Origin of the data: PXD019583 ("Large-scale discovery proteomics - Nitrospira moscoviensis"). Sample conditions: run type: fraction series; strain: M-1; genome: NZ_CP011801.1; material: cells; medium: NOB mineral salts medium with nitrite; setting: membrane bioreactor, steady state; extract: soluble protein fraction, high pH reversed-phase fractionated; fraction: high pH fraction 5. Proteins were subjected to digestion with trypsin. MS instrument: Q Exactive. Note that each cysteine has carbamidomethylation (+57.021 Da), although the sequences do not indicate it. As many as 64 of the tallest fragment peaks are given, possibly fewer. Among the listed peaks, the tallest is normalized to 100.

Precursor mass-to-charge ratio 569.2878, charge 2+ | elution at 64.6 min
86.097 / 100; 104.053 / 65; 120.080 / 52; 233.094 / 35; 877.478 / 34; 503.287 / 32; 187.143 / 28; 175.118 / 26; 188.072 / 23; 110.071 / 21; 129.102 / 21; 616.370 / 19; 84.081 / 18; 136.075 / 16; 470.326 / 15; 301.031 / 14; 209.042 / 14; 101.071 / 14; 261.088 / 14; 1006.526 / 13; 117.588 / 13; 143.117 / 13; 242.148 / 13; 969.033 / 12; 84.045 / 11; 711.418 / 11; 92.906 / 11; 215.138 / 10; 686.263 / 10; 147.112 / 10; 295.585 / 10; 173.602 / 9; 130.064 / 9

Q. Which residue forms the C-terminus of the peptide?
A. R, arginine.

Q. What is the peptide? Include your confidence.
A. MEGGFLGALSR (99%)

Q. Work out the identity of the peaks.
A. 84.045 [imm. E-H2O], 86.097 [imm. L/I], 104.053 [imm. M], 120.080 [imm. F], 175.118 [y1], 233.094 [a2], 242.148 [internal-LGA], 261.088 [b2], 503.287 [y5], 616.370 [y6], 877.478 [y9], 1006.526 [y10]